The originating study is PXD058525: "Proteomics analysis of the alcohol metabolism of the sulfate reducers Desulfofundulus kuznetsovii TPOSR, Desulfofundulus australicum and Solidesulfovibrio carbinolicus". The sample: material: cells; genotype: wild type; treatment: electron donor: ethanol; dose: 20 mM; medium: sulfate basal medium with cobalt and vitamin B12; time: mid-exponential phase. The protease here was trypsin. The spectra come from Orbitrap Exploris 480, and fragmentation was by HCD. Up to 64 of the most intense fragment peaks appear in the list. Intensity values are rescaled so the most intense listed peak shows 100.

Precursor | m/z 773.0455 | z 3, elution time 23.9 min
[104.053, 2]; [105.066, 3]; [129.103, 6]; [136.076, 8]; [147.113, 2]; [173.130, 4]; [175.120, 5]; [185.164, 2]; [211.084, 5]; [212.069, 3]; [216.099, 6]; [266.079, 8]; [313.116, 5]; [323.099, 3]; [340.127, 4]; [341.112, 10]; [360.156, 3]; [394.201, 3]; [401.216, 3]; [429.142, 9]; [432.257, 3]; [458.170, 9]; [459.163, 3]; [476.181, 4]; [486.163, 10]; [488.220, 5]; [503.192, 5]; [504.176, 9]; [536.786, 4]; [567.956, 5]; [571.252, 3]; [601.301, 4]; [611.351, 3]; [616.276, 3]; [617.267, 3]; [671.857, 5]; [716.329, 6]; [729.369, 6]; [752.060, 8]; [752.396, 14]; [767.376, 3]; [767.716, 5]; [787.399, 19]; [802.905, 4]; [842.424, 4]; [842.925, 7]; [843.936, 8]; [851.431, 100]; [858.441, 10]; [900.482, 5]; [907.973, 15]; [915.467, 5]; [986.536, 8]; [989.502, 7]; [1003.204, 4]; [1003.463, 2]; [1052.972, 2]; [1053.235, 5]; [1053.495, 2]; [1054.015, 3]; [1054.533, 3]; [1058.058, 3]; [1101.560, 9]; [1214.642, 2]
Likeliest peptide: GNGE(-h2o)YIPFDQIDKAPEEKER
P(correct): 70%
Neutral mass: 2316.115 Da
Assignments: immonium Y = 136.08 | y1 = 175.12 | b3-H2O = 211.08 | b3-NH3 = 212.07 | b4-NH3 = 323.10 | b4 = 340.13 | int. PFD = 360.16 | y6^2 = 394.20 | y3 = 432.26 | b5-NH3 = 486.16 | int. PFDQ = 488.22 | b5 = 503.19 | int. PFDQI = 601.30 | b6 = 616.28 | y11^2 = 671.86 | int. PFDQID = 716.33 | y12^2 = 729.37 | p-NH3^3 = 767.38 | p-NH3^3 isotope = 767.72 | y6 = 787.40 | y13^2 = 802.91 | y14-H2O^2 = 842.42 | y14-NH3^2 = 842.93 | y14^2 = 851.43 | y7 = 858.44 | y15^2 = 907.97 | y8 = 986.54 | y16^2 = 989.50 | y9 = 1101.56 | y10 = 1214.64